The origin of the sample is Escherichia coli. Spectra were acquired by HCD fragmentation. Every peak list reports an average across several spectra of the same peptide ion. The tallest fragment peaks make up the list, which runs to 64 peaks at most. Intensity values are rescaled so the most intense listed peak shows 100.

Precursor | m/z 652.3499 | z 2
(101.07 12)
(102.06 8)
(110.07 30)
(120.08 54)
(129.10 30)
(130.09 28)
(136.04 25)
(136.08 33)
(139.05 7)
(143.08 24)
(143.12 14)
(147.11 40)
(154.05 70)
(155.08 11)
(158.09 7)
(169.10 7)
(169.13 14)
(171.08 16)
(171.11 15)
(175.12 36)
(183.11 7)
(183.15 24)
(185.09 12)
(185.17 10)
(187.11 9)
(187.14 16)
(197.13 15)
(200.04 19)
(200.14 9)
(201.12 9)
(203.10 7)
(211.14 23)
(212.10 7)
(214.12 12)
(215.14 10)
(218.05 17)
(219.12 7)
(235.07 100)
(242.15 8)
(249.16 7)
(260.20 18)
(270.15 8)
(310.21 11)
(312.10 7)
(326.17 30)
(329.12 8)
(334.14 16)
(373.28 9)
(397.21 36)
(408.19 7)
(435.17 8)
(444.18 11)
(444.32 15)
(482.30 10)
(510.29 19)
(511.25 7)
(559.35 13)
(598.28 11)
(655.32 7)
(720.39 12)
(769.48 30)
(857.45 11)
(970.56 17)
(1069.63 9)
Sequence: SM[Oxidation]VSNPIDALLK - 99%
Molecular formula: C56H98N14O19S
Calculated monoisotopic mass: 1302.6853 Da
Explained intensity: 38%
Bond coverage: 8 of 11
Species: Escherichia coli
Order not fixed by the main ion series: S1-M2, S4-N5, P6-I7
Peak assignments:
y1+ 147.11
y2+ 260.20
y3+ 373.28
y4+ 444.32
y5+ 559.35
y7+ 769.48
y9+ 970.56
y10+ 1069.63
b2+ 235.07
b3+ 334.14
y1-H2O+ 129.10
y1-NH3+ 130.09
b2-CH4SO+ 171.08
b3-CH4SO+ 270.15
internal PID 326.17
internal PIDA 397.21
internal PIDAL 510.29